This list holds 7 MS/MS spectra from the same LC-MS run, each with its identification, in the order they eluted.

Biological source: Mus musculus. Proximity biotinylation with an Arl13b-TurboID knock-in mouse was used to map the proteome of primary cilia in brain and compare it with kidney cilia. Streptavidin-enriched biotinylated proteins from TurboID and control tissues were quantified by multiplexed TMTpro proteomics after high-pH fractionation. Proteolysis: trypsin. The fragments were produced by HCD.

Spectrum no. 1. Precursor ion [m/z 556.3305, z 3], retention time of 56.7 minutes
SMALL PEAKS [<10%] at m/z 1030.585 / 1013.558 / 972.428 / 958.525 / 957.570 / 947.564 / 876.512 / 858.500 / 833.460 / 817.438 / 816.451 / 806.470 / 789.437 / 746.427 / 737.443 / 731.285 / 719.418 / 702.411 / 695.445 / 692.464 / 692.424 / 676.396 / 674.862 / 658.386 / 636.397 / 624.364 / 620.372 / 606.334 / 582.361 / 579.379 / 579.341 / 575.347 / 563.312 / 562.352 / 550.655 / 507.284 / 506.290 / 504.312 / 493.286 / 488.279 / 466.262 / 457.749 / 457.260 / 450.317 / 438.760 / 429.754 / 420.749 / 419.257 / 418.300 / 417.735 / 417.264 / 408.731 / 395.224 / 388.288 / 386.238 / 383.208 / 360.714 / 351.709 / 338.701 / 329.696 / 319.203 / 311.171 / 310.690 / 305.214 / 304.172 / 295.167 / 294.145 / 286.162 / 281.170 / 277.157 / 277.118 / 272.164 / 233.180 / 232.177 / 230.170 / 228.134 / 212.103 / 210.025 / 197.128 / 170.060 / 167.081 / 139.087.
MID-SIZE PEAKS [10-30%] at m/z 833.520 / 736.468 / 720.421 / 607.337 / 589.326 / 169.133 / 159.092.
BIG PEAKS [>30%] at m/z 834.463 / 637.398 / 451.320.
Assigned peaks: [(451.320, "y1 +K[TMTpro]"), (637.398, "y2 +W"), (319.203, "y2^2"), (736.468, "y3 +V"), (833.520, "y4 +P"), (417.264, "y4^2"), (947.564, "y5 +N"), (419.257, "b1 +[TMTpro]-N"), (506.290, "b2 +S"), (607.337, "b3 +T"), (720.421, "b4 +L"), (834.463, "b5 +N"), (1030.585, "b7 +PV"), (620.372, "y2-17"), (310.690, "y2-17^2"), (488.279, "b2-18"), (589.326, "b3-18"), (702.411, "b4-18"), (816.451, "b5-18"), (817.438, "b5-17"), (1013.558, "b7-17"), (579.341, "a3"), (692.424, "a4"), (806.470, "a5"), (550.655, "precursor-17^3"), (169.133, "internal PV-28"), (197.128, "internal PV"), (212.103, "internal NP"), (228.134, "internal LN"), (311.171, "internal NPV"), (383.208, "internal PVW"), (159.092, "immonium W"), (305.214, "whole tag")]
Peptide call: [TMTpro]-NSTLNPVWK[TMTpro]
Assignment confidence: near certain, 99%

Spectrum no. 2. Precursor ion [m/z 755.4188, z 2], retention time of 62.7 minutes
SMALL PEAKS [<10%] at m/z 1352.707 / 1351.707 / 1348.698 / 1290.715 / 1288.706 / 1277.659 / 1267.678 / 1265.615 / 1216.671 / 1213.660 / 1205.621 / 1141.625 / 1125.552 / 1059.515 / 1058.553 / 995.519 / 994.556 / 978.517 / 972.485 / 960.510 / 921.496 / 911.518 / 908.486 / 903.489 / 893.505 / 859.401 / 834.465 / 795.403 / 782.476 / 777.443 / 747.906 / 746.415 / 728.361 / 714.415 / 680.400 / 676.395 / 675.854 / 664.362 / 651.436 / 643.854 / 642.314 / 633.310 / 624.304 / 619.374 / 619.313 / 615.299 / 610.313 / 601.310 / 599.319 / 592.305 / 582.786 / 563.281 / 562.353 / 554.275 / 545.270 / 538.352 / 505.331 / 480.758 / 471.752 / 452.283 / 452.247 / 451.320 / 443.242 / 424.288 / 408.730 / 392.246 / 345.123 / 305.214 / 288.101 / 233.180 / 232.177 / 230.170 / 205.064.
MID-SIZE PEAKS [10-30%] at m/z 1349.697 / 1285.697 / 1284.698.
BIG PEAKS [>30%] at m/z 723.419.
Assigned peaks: [(451.320, "y1 +K[TMTpro]"), (538.352, "y2 +S"), (651.436, "y3 +L"), (782.476, "y4 +M"), (911.518, "y5 +E"), (1058.553, "y6 +M[Oxidation]"), (452.283, "b1 +[TMTpro]-F"), (599.319, "b2 +M[Oxidation]"), (728.361, "b3 +E"), (859.401, "b4 +M"), (972.485, "b5 +L"), (1059.515, "b6 +S"), (893.505, "y5-18"), (994.556, "y6-64"), (664.362, "b3-64"), (795.403, "b4-64"), (908.486, "b5-64"), (995.519, "b6-64"), (424.288, "a1"), (723.419, "precursor-64^2"), (746.415, "precursor-18^2"), (305.214, "whole tag")]
Peptide call: [TMTpro]-FM[Oxidation]EMLSK[TMTpro]
Assignment confidence: very likely, 90%

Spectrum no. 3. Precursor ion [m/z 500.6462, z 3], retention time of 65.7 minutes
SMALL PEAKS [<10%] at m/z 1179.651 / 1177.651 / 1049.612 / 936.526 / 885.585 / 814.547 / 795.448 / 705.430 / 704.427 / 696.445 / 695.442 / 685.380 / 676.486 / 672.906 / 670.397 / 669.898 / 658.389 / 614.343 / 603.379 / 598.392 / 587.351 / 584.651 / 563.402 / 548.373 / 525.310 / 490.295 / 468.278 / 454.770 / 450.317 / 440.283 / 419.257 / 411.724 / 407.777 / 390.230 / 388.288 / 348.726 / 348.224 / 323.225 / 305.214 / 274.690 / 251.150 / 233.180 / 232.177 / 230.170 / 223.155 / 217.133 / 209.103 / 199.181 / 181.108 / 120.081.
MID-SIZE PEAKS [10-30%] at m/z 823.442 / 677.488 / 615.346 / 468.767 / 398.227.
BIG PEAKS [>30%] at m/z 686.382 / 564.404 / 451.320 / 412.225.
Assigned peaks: [(451.320, "y1 +K[TMTpro]"), (564.404, "y2 +I"), (677.488, "y3 +I"), (814.547, "y4 +H"), (407.777, "y4^2"), (885.585, "y5 +A"), (468.278, "b1 +[TMTpro]-Y"), (615.346, "b2 +F"), (686.382, "b3 +A"), (823.442, "b4 +H"), (412.225, "b4^2"), (936.526, "b5 +I"), (468.767, "b5^2"), (1049.612, "b6 +I"), (525.310, "b6^2"), (440.283, "a1"), (587.351, "a2"), (658.389, "a3"), (795.448, "a4"), (181.108, "internal AH-28"), (209.103, "internal AH"), (223.155, "internal HI-28"), (251.150, "internal HI"), (120.081, "immonium F"), (305.214, "whole tag")]
Peptide call: [TMTpro]-YFAHIIK[TMTpro]
Assignment confidence: near certain, 99%

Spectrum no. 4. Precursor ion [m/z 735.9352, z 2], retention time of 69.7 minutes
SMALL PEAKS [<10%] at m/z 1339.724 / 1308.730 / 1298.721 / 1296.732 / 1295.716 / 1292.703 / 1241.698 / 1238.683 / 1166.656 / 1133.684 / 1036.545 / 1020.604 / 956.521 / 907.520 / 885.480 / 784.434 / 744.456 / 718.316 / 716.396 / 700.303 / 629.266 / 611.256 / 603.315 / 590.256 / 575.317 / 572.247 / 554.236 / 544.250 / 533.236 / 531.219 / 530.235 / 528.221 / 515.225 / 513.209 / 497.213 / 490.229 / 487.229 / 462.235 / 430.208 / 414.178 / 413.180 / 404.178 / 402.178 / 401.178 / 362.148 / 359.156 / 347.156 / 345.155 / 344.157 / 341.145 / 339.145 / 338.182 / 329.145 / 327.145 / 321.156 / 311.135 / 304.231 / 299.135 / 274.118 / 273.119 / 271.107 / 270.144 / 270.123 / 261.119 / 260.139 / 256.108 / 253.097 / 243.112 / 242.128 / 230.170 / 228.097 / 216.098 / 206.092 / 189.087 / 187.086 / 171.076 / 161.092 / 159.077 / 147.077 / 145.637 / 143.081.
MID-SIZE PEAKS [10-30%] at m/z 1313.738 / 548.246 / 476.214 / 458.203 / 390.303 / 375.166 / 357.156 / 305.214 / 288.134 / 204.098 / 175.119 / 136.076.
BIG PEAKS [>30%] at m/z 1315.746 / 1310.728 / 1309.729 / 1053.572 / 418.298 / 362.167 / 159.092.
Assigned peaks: [(175.119, "y1 +R"), (338.182, "y2 +Y"), (784.434, "y6"), (885.480, "y7 +T"), (956.521, "y8 +A"), (1053.572, "y9 +P"), (418.298, "b1 +[TMTpro]-L"), (744.456, "b5"), (907.520, "b6 +Y"), (1020.604, "b7 +L"), (1133.684, "b8 +I"), (321.156, "y2-17"), (1036.545, "y9-17"), (390.303, "a1"), (270.144, "internal PAT"), (490.229, "internal PATGY"), (603.315, "internal PATGYL"), (136.076, "immonium Y"), (305.214, "whole tag")]
Peptide call: [TMTpro]-LPATGYLIYR
Assignment confidence: near certain, 99%

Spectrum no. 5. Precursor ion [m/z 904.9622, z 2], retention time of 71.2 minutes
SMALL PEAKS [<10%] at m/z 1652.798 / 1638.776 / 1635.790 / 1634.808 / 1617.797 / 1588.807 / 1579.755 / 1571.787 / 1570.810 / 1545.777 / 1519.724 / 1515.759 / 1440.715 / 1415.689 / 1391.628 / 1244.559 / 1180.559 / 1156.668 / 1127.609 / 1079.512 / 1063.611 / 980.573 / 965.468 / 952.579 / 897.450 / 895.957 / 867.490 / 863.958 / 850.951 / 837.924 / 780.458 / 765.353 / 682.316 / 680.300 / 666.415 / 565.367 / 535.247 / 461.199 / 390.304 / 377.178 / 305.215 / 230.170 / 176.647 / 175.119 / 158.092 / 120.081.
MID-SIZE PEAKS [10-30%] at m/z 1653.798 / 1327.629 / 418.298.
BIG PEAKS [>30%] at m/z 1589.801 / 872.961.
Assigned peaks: [(175.119, "y1 +R"), (377.178, "y3 +SD"), (535.247, "y5 +GT"), (682.316, "y6 +F"), (1244.559, "y11"), (1391.628, "y12 +F"), (418.298, "b1 +[TMTpro]-I"), (565.367, "b2 +F"), (666.415, "b3 +T"), (780.458, "b4 +N"), (867.490, "b5 +S"), (980.573, "b6 +L"), (1127.609, "b7 +M[Oxidation]"), (1634.808, "b12"), (158.092, "y1-17"), (461.199, "y4-17"), (765.353, "y7-64"), (965.468, "y9-64"), (1079.512, "y10-64"), (1180.559, "y11-64"), (1327.629, "y12-64"), (1063.611, "b7-64"), (1570.810, "b12-64"), (390.304, "a1"), (952.579, "a6"), (872.961, "precursor-64^2"), (895.957, "precursor-18^2"), (120.081, "immonium F"), (305.215, "whole tag")]
Peptide call: [TMTpro]-IFTNSLM[Oxidation]FGTSDR
Assignment confidence: near certain, 99%

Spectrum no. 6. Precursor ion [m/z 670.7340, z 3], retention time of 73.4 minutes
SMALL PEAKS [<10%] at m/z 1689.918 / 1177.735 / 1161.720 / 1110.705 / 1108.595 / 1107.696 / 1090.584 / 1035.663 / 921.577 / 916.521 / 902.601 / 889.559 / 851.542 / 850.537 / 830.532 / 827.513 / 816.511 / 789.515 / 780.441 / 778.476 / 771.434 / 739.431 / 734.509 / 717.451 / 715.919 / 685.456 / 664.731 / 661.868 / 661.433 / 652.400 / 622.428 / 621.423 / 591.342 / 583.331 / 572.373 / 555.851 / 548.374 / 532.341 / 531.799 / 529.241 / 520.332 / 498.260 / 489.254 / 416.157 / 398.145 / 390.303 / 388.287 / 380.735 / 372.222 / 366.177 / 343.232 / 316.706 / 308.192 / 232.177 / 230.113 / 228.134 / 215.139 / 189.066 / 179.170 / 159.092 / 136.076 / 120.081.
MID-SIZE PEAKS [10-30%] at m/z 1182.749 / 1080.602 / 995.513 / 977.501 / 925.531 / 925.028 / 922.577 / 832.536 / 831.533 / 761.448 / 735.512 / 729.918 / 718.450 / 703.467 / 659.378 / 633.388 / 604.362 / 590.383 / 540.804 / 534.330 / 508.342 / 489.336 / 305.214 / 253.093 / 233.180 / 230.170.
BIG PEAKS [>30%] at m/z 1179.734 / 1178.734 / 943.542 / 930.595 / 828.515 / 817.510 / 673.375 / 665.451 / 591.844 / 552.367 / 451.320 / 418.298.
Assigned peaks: [(451.320, "y1 +K[TMTpro]"), (552.367, "y2 +T"), (665.451, "y3 +L"), (828.515, "y4 +Y"), (943.542, "y5 +D"), (1080.602, "y6 +H"), (540.804, "y6^2"), (418.298, "b1 +[TMTpro]-L"), (489.336, "b2 +A"), (590.383, "b3 +T"), (703.467, "b4 +L"), (817.510, "b5 +N"), (930.595, "b6 +I"), (534.330, "b7^2 +H"), (591.844, "b8^2 +D"), (673.375, "b9^2 +Y"), (729.918, "b10^2 +L"), (780.441, "b11^2 +T"), (925.531, "y5-18"), (531.799, "y6-18^2"), (572.373, "b3-18"), (685.456, "b4-18"), (583.331, "b8-17^2"), (771.434, "b11-18^2"), (390.303, "a1"), (789.515, "a5"), (902.601, "a6"), (664.731, "precursor-18^3"), (215.139, "internal TL"), (228.134, "internal LN"), (253.093, "internal HD"), (366.177, "internal IHD"), (416.157, "internal HDY"), (529.241, "internal IHDY"), (136.076, "immonium Y"), (305.214, "whole tag")]
Peptide call: [TMTpro]-LATLNIHDYLTK[TMTpro]
Assignment confidence: near certain, 99%

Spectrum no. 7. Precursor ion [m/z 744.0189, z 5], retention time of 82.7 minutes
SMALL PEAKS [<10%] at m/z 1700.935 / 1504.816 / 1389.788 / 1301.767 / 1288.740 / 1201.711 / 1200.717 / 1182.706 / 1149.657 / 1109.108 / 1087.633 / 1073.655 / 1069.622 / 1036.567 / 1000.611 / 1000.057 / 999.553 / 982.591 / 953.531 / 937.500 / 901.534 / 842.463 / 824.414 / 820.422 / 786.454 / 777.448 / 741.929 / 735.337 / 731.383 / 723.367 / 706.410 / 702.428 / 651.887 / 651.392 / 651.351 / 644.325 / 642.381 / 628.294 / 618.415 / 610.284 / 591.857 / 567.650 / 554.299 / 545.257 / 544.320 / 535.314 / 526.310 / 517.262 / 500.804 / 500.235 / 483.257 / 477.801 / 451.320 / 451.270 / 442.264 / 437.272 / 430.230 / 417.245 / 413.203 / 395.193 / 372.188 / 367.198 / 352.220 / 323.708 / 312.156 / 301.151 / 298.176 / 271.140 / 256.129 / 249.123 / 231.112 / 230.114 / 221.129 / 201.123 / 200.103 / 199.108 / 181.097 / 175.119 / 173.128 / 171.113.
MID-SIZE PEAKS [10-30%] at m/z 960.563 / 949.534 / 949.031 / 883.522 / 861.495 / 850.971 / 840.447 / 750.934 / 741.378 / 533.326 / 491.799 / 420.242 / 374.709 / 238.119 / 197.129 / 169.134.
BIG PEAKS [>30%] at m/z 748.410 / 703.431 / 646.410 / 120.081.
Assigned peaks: [(175.119, "y1 +R"), (417.245, "y3 +LE"), (748.410, "y6 +PPH"), (374.709, "y6^2"), (861.495, "y7 +L"), (960.563, "y8 +V"), (1073.655, "y9 +I"), (1201.711, "y10 +Q"), (1288.740, "y11 +S"), (1389.788, "y12 +T"), (1504.816, "y13 +D"), (1700.935, "y15 +PV"), (850.971, "y15^2"), (567.650, "y15^3"), (949.031, "y17^2 +PV"), (999.553, "y18^2 +T"), (420.242, "b1 +[TMTpro]-D"), (533.326, "b2 +L"), (646.410, "b3 +L"), (703.431, "b4 +G"), (901.534, "b6 +PT"), (1087.633, "b8 +VS"), (1200.717, "b9 +L"), (1301.767, "b10 +T"), (731.383, "y6-17"), (842.463, "y15-17^2"), (883.522, "b6-18"), (982.591, "b7-18"), (1069.622, "b8-18"), (1182.706, "b9-18"), (618.415, "a3"), (169.134, "internal PV-28"), (171.113, "internal LG"), (173.128, "internal TV-28"), (181.097, "internal PT-18"), (197.129, "internal PV"), (199.108, "internal PT"), (200.103, "internal QA"), (201.123, "internal TV"), (221.129, "internal FT-28"), (230.114, "internal TQ"), (231.112, "internal FT-18"), (238.119, "internal GPT-18"), (249.123, "internal FT"), (256.129, "internal GPT"), (271.140, "internal QAA"), (298.176, "internal PTV"), (301.151, "internal TQA"), (312.156, "internal PVD"), (372.188, "internal TQAA"), (413.203, "internal PVDT"), (430.230, "internal SLTQ"), (500.235, "internal PVDTS"), (628.294, "internal PVDTSQ"), (120.081, "immonium F"), (949.534, "y17^2 M+1"), (1000.057, "y18^2 M+1")]
Peptide call: [TMTpro]-DLLGPTVSLTQAAFTPVPVDTSQIVLPPHLER
Assignment confidence: near certain, 99%